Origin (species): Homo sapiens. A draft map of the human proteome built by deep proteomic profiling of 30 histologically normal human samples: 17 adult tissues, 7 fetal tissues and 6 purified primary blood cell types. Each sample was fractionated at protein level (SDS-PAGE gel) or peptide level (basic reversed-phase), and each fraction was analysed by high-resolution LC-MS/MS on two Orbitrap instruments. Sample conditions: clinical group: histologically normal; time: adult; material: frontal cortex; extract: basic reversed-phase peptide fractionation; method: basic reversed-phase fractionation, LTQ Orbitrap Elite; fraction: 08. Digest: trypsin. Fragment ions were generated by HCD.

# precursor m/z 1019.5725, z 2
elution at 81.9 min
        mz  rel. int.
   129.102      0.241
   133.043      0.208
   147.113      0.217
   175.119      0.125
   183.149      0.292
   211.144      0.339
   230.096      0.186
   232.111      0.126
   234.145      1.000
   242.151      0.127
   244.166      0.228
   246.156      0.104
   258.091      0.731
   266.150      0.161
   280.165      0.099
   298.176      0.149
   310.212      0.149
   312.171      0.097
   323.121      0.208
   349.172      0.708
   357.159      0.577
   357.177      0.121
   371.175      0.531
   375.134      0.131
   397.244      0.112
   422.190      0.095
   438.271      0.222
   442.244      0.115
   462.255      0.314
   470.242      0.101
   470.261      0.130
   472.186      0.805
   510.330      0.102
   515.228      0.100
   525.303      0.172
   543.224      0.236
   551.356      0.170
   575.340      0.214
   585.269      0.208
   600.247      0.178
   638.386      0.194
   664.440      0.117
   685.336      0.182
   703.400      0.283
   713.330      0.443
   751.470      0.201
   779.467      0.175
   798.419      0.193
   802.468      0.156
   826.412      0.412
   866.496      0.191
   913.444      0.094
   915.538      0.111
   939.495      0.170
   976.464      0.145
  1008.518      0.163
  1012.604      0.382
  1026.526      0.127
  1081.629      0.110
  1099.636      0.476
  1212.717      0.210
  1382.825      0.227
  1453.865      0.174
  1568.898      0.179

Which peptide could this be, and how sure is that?
IPC(+57.02)VDAGLISPLVQLLN(+0.98)SK - 90%

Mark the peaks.
147.113 is y1 | 234.145 is y2 | 349.172 is y3 | 462.255 is y4 | 575.340 is y5 | 703.400 is y6 | 802.468 is y7 | 1012.604 is y9 | 1099.636 is y10 | 1212.717 is y11 | 1382.825 is y13 | 1453.865 is y14 | 1568.898 is y15 | 211.144 is b2 | 371.175 is b3 | 470.242 is b4 | 585.269 is b5 | 713.330 is b7 | 826.412 is b8 | 939.495 is b9 | 1026.526 is b10 | 129.102 is y1-H2O | 1081.629 is y10-H2O | 1008.518 is b10-H2O | 183.149 is a2 | 685.336 is a7 | 798.419 is a8 | 230.096 is internal PC(+57.02)-CO | 242.151 is internal QL | 258.091 is internal PC(+57.02) | 280.165 is internal ISP-H2O | 298.176 is internal ISP | 310.212 is internal PLV | 357.159 is internal PC(+57.02)V | 357.177 is internal DAGL | 375.134 is internal C(+57.02)VD | 397.244 is internal SPLV | 438.271 is internal PLVQ | 470.261 is internal QLLN(+0.98) | 472.186 is internal PC(+57.02)VD | 543.224 is internal PC(+57.02)VDA | 551.356 is internal PLVQL | 600.247 is internal PC(+57.02)VDAG | 664.440 is internal PLVQLL | 133.043 is imm(C(cam))

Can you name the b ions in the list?
b2, b3, b4, b5, b7, b8, b9 and b10.